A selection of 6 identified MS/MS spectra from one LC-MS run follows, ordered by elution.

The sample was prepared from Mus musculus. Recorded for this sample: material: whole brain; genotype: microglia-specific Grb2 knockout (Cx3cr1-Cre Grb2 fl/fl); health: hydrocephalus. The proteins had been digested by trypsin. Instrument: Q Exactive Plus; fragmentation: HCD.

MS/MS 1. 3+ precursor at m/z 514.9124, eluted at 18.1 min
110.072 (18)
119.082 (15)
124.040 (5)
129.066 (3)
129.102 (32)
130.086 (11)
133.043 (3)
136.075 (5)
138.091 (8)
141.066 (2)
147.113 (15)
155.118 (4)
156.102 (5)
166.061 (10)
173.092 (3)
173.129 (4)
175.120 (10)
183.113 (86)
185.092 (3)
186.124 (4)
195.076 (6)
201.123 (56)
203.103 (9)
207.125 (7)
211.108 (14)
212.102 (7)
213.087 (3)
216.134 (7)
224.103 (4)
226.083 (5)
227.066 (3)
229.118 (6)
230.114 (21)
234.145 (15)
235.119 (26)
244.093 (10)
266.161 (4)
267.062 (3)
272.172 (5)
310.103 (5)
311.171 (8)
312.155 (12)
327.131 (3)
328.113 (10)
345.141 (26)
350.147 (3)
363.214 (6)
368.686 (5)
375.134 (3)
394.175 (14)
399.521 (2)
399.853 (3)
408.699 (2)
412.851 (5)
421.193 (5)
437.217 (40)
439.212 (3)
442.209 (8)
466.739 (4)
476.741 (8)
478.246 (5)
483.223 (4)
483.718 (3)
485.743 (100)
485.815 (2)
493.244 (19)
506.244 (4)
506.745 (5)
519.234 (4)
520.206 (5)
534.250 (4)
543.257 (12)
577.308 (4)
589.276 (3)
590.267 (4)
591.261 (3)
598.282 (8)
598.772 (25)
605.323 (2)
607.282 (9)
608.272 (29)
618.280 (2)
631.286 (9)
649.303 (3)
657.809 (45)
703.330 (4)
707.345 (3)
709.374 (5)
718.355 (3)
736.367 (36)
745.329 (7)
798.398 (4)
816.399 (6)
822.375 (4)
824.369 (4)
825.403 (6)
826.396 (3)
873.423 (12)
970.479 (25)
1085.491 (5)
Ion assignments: 147.113 -> y1 +K, 234.145 -> y2 +S, 394.175 -> y3 +C(cam), 493.244 -> y4 +V, 608.272 -> y5 +D, 736.367 -> y6 +K, 368.686 -> y6²⁺, 873.423 -> y7 +H, 437.217 -> y7²⁺, 970.479 -> y8 +P, 485.743 -> y8²⁺, 543.257 -> y9²⁺ +D, 607.282 -> y10²⁺ +Q, 657.809 -> y11²⁺ +T, 707.345 -> y12²⁺ +V, 229.118 -> b2 +EV, 129.102 -> y1-H2O, 130.086 -> y1-NH3, 216.134 -> y2-H2O, 590.267 -> y5-H2O, 718.355 -> y6-H2O, 476.741 -> y8-H2O²⁺, 534.250 -> y9-H2O²⁺, 598.282 -> y10-H2O²⁺, 598.772 -> y10-NH3²⁺, 211.108 -> b2-H2O, 312.155 -> b3-H2O, 201.123 -> a2, 185.092 -> int DP-CO, 207.125 -> int PH-CO, 212.102 -> int TQ-H2O, 213.087 -> int DP, 230.114 -> int TQ, 235.119 -> int PH, 244.093 -> int QD, 266.161 -> int HK, 327.131 -> int TQD-H2O, 345.141 -> int TQD, 350.147 -> int DPH, 363.214 -> int PHK, 375.134 -> int DVC(cam), 577.308 -> int PHKDV, 110.072 -> immonium H, 133.043 -> immonium C(cam)
Putative peptide: EVTQDPHKDVC(cam)SK - 0.99
Mods: carbamidomethylation on C11
Elemental formula: C63H103N19O24S
Calculated mass: 1541.7144 Da
Error: +0.6 ppm
Protein: Ankyrin-2 (Ank2, Q8C8R3)

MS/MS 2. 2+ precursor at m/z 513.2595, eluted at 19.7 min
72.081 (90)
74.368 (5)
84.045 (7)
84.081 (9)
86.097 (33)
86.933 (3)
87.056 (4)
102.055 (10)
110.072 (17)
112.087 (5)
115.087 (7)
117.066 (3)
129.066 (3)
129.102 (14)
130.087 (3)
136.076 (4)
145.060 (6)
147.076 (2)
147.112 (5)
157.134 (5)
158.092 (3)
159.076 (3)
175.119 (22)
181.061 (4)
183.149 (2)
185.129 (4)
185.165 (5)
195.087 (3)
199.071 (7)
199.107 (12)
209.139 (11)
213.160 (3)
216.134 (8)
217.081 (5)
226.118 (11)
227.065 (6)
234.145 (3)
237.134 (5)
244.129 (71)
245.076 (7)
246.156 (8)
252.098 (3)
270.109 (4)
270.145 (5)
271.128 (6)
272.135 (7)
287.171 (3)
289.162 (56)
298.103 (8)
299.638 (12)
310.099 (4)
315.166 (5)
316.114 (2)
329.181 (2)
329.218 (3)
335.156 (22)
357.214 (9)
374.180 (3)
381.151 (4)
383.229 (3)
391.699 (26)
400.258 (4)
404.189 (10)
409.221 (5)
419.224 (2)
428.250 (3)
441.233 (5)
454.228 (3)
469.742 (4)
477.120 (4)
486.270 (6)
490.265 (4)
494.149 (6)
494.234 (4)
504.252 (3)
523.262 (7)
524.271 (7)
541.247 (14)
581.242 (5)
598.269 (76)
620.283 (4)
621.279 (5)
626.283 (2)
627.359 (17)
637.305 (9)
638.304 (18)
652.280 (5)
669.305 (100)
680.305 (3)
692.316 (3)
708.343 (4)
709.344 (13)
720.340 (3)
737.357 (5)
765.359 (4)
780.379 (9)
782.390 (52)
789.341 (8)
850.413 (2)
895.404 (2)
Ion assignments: 175.119 -> y1 +R, 289.162 -> y2 +N, 404.189 -> y3 +D, 541.247 -> y4 +H, 598.269 -> y5 +G, 299.638 -> y5²⁺, 669.305 -> y6 +A, 335.156 -> y6²⁺, 782.390 -> y7 +L, 391.699 -> y7²⁺, 441.233 -> y8²⁺ +V, 469.742 -> y9²⁺ +G, 145.060 -> b2 +SG, 244.129 -> b3 +V, 357.214 -> b4 +L, 428.250 -> b5 +A, 737.357 -> b8 +GHD, 158.092 -> y1-NH3, 272.135 -> y2-NH3, 581.242 -> y5-NH3, 652.280 -> y6-NH3, 765.359 -> y7-NH3, 226.118 -> b3-H2O, 117.066 -> a2, 216.134 -> a3, 329.218 -> a4, 400.258 -> a5, 504.252 -> parent-H2O²⁺, 129.066 -> int AG, 157.134 -> int LA-CO, 185.129 -> int LA, 185.165 -> int VL-CO, 195.087 -> int GH, 213.160 -> int VL, 381.151 -> int AGHD, 72.081 -> immonium V, 86.097 -> immonium L/I, 87.056 -> immonium N, 110.072 -> immonium H, 112.087 -> immonium R-NH3
Putative peptide: SGVLAGHDNR - 0.99
Mods: none
Elemental formula: C41H68N16O15
Calculated mass: 1024.5050 Da
Error: -0.5 ppm
Protein: Guanine nucleotide-binding protein subunit beta-4 (Gnb4, P29387)
Probable co-eluting peptide: EDAANNYAR, 2+, precursor 512.23. Ions: 245.076 -> b2, 246.156 -> y2, 316.114 -> b3, 409.221 -> y3, 523.262 -> y4, 637.305 -> y5, 708.343 -> y6

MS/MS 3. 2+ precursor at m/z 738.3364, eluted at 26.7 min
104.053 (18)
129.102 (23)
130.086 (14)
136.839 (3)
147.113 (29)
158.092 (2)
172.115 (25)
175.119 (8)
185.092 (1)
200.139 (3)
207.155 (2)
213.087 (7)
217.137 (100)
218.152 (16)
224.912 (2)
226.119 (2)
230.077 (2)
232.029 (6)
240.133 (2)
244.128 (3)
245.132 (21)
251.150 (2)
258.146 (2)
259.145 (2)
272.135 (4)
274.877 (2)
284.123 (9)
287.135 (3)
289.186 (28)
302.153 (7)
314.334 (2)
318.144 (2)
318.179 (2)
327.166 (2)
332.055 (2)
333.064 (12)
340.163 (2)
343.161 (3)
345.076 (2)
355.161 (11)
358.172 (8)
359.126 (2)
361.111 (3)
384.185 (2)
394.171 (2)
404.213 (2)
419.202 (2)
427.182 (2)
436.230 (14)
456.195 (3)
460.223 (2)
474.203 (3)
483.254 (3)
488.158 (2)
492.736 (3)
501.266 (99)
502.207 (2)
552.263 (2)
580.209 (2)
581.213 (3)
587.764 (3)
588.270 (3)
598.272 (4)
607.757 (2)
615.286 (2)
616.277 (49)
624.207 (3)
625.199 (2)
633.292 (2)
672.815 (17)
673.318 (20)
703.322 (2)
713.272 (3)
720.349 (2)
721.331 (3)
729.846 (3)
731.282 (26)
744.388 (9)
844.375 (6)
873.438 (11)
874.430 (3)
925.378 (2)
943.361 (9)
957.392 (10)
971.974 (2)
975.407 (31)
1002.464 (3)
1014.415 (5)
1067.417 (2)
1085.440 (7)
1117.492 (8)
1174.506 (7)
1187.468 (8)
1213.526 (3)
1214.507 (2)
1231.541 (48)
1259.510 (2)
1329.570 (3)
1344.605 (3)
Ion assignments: 147.113 -> y1 +K, 218.152 -> y2 +A, 289.186 -> y3 +A, 404.213 -> y4 +D, 501.266 -> y5 +P, 744.388 -> y7 +KD, 873.438 -> y8 +E, 1002.464 -> y9 +E, 1117.492 -> y10 +D, 1174.506 -> y11 +G, 587.764 -> y11²⁺, 1231.541 -> y12 +G, 616.277 -> y12²⁺, 672.815 -> y13²⁺ +L, 245.132 -> b2 +ML, 302.153 -> b3 +G, 474.203 -> b5 +GD, 975.407 -> b9, 1329.570 -> b13, 129.102 -> y1-H2O, 130.086 -> y1-NH3, 200.139 -> y2-H2O, 483.254 -> y5-H2O, 492.736 -> y9-H2O²⁺, 1213.526 -> y12-H2O, 1214.507 -> y12-NH3, 607.757 -> y12-NH3²⁺, 456.195 -> b5-H2O, 957.392 -> b9-H2O, 217.137 -> a2, 185.092 -> int DP-CO, 213.087 -> int DP, 230.077 -> int GGD, 240.133 -> int EK-H2O, 244.128 -> int KD, 258.146 -> int EK, 284.123 -> int PDA, 343.161 -> int LGGD, 355.161 -> int PDAA, 104.053 -> immonium M, 588.270 -> y11²⁺ M+1, 673.318 -> y13²⁺ M+1
Putative peptide: MLGGDEEKDPDAAK - 0.99
Mods: none
Elemental formula: C60H98N16O25S
Calculated mass: 1474.6610 Da
Error: -1.8 ppm
Protein: Complexin-1 (Cplx1, P63040)

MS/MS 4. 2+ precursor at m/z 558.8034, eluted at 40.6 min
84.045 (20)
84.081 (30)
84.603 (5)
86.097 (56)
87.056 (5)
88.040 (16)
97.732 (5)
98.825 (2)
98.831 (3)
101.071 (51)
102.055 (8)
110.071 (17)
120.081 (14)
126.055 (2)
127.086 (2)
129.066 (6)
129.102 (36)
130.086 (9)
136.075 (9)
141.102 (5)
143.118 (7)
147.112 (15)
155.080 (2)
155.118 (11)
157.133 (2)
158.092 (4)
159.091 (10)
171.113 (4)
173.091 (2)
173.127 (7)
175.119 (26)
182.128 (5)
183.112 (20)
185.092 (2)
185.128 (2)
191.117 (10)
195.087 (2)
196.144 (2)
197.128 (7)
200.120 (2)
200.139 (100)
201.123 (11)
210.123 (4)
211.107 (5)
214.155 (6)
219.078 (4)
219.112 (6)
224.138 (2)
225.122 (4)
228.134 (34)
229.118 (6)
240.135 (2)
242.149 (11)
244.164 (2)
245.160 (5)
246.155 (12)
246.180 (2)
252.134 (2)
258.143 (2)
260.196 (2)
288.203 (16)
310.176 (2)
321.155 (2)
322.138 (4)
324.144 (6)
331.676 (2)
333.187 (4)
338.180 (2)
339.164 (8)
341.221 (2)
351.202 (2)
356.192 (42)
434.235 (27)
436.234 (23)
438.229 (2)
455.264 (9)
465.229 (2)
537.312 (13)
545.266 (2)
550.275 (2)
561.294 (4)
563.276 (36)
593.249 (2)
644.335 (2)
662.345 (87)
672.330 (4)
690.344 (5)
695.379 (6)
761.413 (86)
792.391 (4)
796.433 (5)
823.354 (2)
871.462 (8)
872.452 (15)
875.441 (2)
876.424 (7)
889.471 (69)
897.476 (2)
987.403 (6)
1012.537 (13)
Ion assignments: 175.119 -> y1 +R, 246.155 -> y2 +A, 333.187 -> y3 +S, 434.235 -> y4 +T, 563.276 -> y5 +E, 662.345 -> y6 +V, 331.676 -> y6²⁺, 761.413 -> y7 +V, 889.471 -> y8 +Q, 228.134 -> b2 +NL, 356.192 -> b3 +Q, 455.264 -> b4 +V, 158.092 -> y1-NH3, 545.266 -> y5-H2O, 644.335 -> y6-H2O, 872.452 -> y8-NH3, 436.234 -> y8-H2O²⁺, 210.123 -> b2-H2O, 211.107 -> b2-NH3, 338.180 -> b3-H2O, 339.164 -> b3-NH3, 438.229 -> b4-NH3, 87.056 -> a1, 200.139 -> a2, 201.123 -> int VE-CO, 214.155 -> int LQ-CO, 229.118 -> int VE, 242.149 -> int LQ, 84.045 -> immonium E-H2O, 86.097 -> immonium L/I, 101.071 -> immonium Q, 102.055 -> immonium E
Putative peptide: NLQVVETSAR - 0.99
Mods: none
Elemental formula: C46H81N15O17
Calculated mass: 1115.5935 Da
Error: -1.1 ppm
Protein: Rho GTPase-activating protein 35 (Arhgap35, Q91YM2)

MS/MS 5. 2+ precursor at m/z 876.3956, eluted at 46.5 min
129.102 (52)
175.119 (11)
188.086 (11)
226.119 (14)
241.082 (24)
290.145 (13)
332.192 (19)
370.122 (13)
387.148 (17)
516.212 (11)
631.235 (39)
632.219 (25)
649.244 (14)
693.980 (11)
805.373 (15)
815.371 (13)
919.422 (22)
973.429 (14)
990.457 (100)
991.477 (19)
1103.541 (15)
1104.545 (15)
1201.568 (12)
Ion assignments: 332.192 -> y3 +ANK, 805.373 -> y8, 919.422 -> y9 +N, 990.457 -> y10 +A, 1103.541 -> y11 +I, 387.148 -> b3 +QEE, 649.244 -> b5 +FD, 129.102 -> y1-H2O, 973.429 -> y10-NH3, 241.082 -> b2-NH3, 370.122 -> b3-NH3, 516.212 -> b4-H2O, 631.235 -> b5-H2O, 632.219 -> b5-NH3, 1104.545 -> y11 M+1
Putative peptide: QEEFDIANNGSSQANK - 0.90
Mods: none
Elemental formula: C71H110N22O30
Calculated mass: 1750.7758 Da
Error: +0.5 ppm

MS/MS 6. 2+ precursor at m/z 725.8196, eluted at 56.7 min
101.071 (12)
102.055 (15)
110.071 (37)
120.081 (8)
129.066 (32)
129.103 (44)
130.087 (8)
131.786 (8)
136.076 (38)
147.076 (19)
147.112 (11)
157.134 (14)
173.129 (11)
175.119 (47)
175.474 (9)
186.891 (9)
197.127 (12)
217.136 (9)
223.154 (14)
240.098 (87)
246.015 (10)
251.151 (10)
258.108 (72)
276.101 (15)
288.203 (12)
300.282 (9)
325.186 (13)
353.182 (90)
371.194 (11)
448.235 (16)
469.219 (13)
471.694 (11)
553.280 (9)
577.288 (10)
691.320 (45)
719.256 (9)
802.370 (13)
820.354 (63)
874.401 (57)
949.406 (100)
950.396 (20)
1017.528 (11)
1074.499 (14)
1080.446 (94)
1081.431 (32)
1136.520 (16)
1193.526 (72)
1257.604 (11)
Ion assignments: 175.119 -> y1 +R, 288.203 -> y2 +L, 448.235 -> y3 +C(cam), 691.320 -> y5 +NE, 820.354 -> y6 +E, 949.406 -> y7 +E, 1080.446 -> y8 +M, 1193.526 -> y9 +L, 258.108 -> b2 +EQ, 371.194 -> b3 +L, 240.098 -> b2-H2O, 353.182 -> b3-H2O, 102.055 -> a1, 101.071 -> immonium Q
Putative peptide: EQLMEENEC(cam)LR - 0.99
Mods: carbamidomethylation on C9
Elemental formula: C57H95N17O23S2
Calculated mass: 1449.6228 Da
Error: +1.3 ppm
Protein: Bridge-like lipid transfer protein family member 3B (Bltp3b, A2RSJ4)